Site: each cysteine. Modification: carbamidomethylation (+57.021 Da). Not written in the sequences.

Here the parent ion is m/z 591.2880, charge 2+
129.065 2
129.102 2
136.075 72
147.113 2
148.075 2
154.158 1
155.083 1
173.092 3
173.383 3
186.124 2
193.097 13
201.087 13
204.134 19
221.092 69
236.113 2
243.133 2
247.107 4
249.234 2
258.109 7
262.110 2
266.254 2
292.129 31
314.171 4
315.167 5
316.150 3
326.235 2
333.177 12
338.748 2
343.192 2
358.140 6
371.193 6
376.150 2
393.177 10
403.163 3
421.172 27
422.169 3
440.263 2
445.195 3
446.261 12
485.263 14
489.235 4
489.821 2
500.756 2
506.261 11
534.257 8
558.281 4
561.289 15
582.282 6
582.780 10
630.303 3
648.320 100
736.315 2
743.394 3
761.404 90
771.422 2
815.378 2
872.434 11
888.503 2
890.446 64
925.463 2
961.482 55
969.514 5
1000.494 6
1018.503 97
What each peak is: y1 +K (147.11) | y2 +G (204.13) | y3 +E (333.18) | y4 +L (446.26) | y5 +D (561.29) | y6 +S (648.32) | y7 +I (761.40) | y8 +Q[Deamidated] (890.45) | y9 +A (961.48) | y10 +G (1018.50) | b2 +YG (221.09) | b3 +A (292.13) | b4 +Q[Deamidated] (421.17) | b5 +I (534.26) | b7 +SD (736.32) | y1-H2O (129.10) | y2-H2O (186.12) | y3-H2O (315.17) | y3-NH3 (316.15) | y6-H2O (630.30) | y7-H2O (743.39) | y8-H2O (872.43) | y10-H2O (1000.49) | y10-H2O^2 (500.76) | b4-H2O (403.16) | a2 (193.10) | a4 (393.18) | a5 (506.26) | parent-H2O^2 (582.28) | parent-NH3^2 (582.78) | int(GA) (129.07) | int(AQ[Deamidated]-CO) (173.09) | int(AQ[Deamidated]) (201.09) | int(Q[Deamidated]I) (243.13) | int(GAQ[Deamidated]) (258.11) | int(AQ[Deamidated]I) (314.17) | int(GAQ[Deamidated]I) (371.19) | int(Q[Deamidated]ISD) (445.20) | Imm-Y (136.08)
Candidates, best first:
- YGAQ[Deamidated]ISDLEGK	almost certain, 99%
Elemental formula: C51H80N12O20
Monoisotopic mass: 1180.5612 Da
Precursor mass error: +0.2 ppm
From protein: Uncharacterized protein (FEAC_02510, A0A0D8FY44)
Protein's organism: Ferrimicrobium acidiphilum
Neutral mass: 1180.561 Da
Order taken from the database: none

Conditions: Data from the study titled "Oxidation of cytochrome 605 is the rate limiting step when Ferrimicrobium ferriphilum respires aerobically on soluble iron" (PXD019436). The sample analysed here came from Ferrimicrobium acidiphilum DSM 19497. Conditions of this sample: strain: DSM 19497; material: cells. Proteolysis: trypsin. Precursors were fragmented using HCD; instrument: Orbitrap Fusion.